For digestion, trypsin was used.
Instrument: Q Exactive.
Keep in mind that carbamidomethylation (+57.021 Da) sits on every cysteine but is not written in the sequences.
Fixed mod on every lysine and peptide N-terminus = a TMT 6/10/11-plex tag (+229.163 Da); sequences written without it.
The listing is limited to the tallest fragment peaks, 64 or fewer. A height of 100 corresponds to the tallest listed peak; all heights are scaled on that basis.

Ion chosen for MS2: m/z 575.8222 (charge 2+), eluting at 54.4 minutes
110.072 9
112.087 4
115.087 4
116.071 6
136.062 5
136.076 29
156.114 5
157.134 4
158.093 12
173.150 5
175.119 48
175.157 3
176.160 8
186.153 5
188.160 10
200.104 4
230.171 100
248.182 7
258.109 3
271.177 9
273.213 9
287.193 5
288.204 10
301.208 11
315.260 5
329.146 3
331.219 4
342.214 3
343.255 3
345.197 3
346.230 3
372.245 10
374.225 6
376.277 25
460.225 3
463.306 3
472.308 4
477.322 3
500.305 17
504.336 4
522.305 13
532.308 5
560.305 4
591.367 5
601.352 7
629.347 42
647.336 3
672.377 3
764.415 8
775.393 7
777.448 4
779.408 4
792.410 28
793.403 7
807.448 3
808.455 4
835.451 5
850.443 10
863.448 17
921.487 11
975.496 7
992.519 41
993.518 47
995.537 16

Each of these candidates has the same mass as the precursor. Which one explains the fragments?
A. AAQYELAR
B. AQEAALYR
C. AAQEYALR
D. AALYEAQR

(C)
Matches (b and y ions) = 7 for A, 5 for B, 11 for C and 6 for D.

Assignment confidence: 99%
Peak annotations: y1 at 175.119 | y2 at 288.204 | y4 at 522.305 | y6 at 779.408 | y7 at 850.443 | b1 at 301.208 | b2 at 372.245 | b3 at 500.305 | b4 at 629.347 | b5 at 792.410 | b6 at 863.448 | y1-NH3 at 158.093 | y2-NH3 at 271.177 | y3-NH3 at 342.214 | a1 at 273.213 | a3 at 472.308 | a4 at 601.352 | a5 at 764.415 | a6 at 835.451 | internal AQE at 329.146 | Imm-R-NH3 at 112.087 | Imm-Y at 136.076 | whole tag at 230.171